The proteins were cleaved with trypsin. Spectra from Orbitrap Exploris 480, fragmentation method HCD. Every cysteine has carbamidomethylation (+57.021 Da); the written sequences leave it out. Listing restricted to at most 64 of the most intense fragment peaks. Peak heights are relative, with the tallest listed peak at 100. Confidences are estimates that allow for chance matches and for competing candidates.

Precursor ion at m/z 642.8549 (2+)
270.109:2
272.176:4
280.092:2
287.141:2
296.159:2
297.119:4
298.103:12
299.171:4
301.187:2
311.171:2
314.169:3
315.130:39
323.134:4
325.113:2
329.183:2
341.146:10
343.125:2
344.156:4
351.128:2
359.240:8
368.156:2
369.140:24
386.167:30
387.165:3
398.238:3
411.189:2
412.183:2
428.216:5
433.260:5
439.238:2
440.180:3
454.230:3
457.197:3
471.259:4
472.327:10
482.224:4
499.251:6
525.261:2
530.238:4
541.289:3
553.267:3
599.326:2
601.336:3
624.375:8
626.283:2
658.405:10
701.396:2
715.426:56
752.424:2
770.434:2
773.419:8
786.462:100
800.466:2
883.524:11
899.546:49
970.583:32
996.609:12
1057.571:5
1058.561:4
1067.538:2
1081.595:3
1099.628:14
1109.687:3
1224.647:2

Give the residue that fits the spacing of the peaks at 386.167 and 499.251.
The difference is 113.084, which corresponds to leucine or isoleucine (L/I), residue mass 113.084.

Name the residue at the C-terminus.
Arginine (R).

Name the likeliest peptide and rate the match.
- ANEAIAGWLLAR	0.98

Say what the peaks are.
- 359.240: y3
- 472.327: y4
- 658.405: y5
- 715.426: y6
- 786.462: y7
- 899.546: y8
- 970.583: y9
- 1099.628: y10
- 315.130: b3
- 386.167: b4
- 499.251: b5
- 297.119: b3-H2O
- 298.103: b3-NH3
- 368.156: b4-H2O
- 369.140: b4-NH3
- 482.224: b5-NH3
- 553.267: b6-NH3
- 471.259: a5
- 296.159: int(EAI-H2O)
- 314.169: int(EAI)
- 428.216: int(NEAI)

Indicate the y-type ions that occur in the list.
y3, y4, y5, y6, y7, y8, y9 and y10.